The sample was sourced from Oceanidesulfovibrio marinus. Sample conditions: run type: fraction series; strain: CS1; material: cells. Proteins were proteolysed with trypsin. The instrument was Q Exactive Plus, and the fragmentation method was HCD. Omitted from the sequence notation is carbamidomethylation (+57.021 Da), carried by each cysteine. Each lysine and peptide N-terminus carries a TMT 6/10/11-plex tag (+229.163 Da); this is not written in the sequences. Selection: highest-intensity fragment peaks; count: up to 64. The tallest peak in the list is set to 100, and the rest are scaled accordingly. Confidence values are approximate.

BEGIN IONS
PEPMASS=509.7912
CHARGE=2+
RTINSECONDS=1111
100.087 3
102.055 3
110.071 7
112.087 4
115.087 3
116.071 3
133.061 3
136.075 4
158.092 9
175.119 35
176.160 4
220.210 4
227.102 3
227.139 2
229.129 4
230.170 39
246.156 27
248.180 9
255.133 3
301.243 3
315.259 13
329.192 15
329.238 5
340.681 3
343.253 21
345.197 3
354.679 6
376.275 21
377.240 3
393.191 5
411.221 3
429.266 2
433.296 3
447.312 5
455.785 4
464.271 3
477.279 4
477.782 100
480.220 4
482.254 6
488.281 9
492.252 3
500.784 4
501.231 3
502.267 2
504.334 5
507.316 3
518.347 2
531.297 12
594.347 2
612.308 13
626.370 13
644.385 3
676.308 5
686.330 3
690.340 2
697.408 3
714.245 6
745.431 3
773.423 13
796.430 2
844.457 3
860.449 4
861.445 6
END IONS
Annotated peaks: 175.119 -> y1 +R, 246.156 -> y2 +A, 488.281 -> y4 +LE, 690.340 -> y6 +SD, 329.238 -> b1 +V, 531.297 -> b3 +SD, 644.385 -> b4 +L, 773.423 -> b5 +E, 844.457 -> b6 +A, 158.092 -> y1-NH3, 229.129 -> y2-NH3, 626.370 -> b4-H2O, 301.243 -> a1, 745.431 -> a5, 500.784 -> p-H2O^2, 102.055 -> immonium E, 112.087 -> immonium R-NH3, 230.170 -> tag ion
Best match: VSDLEAR
Chance of being right: 0.98
Share of listed intensity explained: 37%
Cleavages seen: 5 of 6
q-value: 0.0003
Protein: Probable nicotinate-nucleotide adenylyltransferase (nadD, A0A6P1ZIG3)
Position in protein: 102-108
Precursor neutral mass: 1017.568 Da
Order not fixed by the main ion series: S2-D3